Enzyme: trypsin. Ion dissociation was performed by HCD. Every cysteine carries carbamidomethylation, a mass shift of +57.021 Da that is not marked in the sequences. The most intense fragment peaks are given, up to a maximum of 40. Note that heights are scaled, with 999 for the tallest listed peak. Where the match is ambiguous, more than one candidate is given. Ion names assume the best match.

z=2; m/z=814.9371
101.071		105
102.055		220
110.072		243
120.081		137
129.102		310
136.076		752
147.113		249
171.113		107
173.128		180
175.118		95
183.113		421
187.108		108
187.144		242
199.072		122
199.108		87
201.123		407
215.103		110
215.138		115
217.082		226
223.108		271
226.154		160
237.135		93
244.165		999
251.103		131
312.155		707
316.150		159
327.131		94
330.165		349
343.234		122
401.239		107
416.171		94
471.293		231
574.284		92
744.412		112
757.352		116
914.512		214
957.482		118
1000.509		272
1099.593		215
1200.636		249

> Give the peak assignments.
  147.113 y1
  244.165 y2
  343.234 y3
  471.293 y5
  744.412 y7
  914.512 y9
  1099.593 y11
  1200.636 y12
  201.123 b2
  330.165 b3
  129.102 y1-H2O
  226.154 y2-H2O
  183.113 b2-H2O
  312.155 b3-H2O
  173.128 a2
  171.113 int. GL
  199.072 int. SE-H2O
  217.082 int. SE
  316.150 int. SEV
  101.071 imm(Q)
  102.055 imm(E)

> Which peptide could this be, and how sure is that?
LSEVTGQGLCIGAVPK (prob. 99%)

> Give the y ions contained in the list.
y1, y2, y3, y5, y7, y9, y11 and y12.

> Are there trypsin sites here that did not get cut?
The peptide contains none.